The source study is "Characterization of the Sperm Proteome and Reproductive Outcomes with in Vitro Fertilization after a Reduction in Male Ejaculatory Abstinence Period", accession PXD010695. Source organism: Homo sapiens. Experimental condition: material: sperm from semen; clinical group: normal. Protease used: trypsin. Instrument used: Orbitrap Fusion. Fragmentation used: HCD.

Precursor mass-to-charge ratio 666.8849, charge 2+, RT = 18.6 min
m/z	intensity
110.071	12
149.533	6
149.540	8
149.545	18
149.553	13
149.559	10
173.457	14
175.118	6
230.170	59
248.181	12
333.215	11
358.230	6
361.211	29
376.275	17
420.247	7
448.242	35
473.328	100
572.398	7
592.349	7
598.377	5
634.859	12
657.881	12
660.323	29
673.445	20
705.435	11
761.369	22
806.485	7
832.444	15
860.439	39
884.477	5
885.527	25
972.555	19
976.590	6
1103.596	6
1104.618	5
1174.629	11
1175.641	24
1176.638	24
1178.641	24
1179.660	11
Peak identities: {"y1": 376.275, "y2": 473.328, "y3": 572.398, "y4": 673.445, "y6": 885.527, "y7": 972.555, "b1": 361.211, "b2": 448.242, "b4": 660.323, "b5": 761.369, "b6": 860.439, "a1": 333.215, "a2": 420.247, "a6": 832.444, "prec-H2O++": 657.881, "tag ion": 230.170}
Leading candidate: [+229.1629]-MSPDTVPK[+229.1629] 0.99
Elemental formula: C53[13C]8H103N11[15N]2O17S; Calculated mass: 1331.7525 Da; Error: +2.1 ppm; Explained intensity: 63%; Cleavages seen: 6 of 7; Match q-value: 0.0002; Measured neutral mass: 1331.755 Da; Order not shown by the fragments: P3-D4